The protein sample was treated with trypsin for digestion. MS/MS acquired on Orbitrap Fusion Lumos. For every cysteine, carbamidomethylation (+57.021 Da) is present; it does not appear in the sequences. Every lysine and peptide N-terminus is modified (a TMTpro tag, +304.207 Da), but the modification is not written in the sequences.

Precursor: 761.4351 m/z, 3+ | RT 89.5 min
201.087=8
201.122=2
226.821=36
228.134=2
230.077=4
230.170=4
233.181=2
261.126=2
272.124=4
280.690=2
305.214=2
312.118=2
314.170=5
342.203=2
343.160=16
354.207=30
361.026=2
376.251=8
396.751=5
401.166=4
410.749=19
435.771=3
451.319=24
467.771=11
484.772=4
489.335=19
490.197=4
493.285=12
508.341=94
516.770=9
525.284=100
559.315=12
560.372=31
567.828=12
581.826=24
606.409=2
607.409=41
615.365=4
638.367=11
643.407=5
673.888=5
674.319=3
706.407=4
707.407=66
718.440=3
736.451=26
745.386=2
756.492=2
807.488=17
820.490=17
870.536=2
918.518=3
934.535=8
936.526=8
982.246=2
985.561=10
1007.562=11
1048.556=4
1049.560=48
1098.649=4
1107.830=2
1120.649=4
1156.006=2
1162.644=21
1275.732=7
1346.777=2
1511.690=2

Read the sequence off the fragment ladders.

The precursor ion (m/z 761.4351, charge 3+) has a neutral mass of 2281.283 Da.

y series, reading in from the C-terminus, initial value water plus a proton (19.018):
y1 451.319: +432.301 = K(+304.21)
y2 508.341: +57.022 = G
y3 607.409: +99.068 = V
y4 736.451: +129.042 = E
y5 807.488: +71.037 = A
y6 936.526: +129.038 = E
y7 1007.562: +71.036 = A
y8 1120.649: +113.087 = L/I
Remaining mass between the last y ion and MH+: 1161.64 = an unread stretch

b series | from N-terminus | start H+ (1.007):
b1 376.251: +375.244 = A with the terminal +304.21
b2 489.335: +113.084 = L/I
b3 560.372: +71.037 = A
b4 707.407: +147.035 = M(+15.99)
b5 820.490: +113.083 = L/I
b6 934.535: +114.045 = N
b7 1049.560: +115.025 = D
b8 1162.644: +113.084 = L/I
b9 1275.732: +113.088 = L/I
b10 1346.777: +71.045 = A

The peptide that matches is AIAM(+15.99)INDIIAEAEVGK, with a calculated mass of 2281.285 Da. Telling L from I takes more than these masses.

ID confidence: 0.99
Marked peaks: 201.09 [int AE]; 228.13 [int IN]; 230.08 [int ND]; 261.13 [int M(+15.99)I]; 272.12 [int AEA]; 305.21 [whole tag]; 314.17 [int IAE]; 342.20 [int DII]; 343.16 [int IND]; 376.25 [b1]; 401.17 [int AEAE]; 451.32 [y1]; 489.34 [b2]; 490.20 [int M(+15.99)IND]; 508.34 [y2]; 560.37 [b3]; 607.41 [y3]; 643.41 [b4-CH4SO]; 707.41 [b4]; 718.44 [y4-H2O]; 736.45 [y4]; 756.49 [b5-CH4SO]; 807.49 [y5]; 820.49 [b5]; 870.54 [b6-CH4SO]; 918.52 [y6-H2O]; 934.54 [b6]; 936.53 [y6]; 985.56 [b7-CH4SO]; 1007.56 [y7]; 1049.56 [b7]; 1098.65 [b8-CH4SO]; 1120.65 [y8]; 1162.64 [b8]; 1275.73 [b9]; 1346.78 [b10]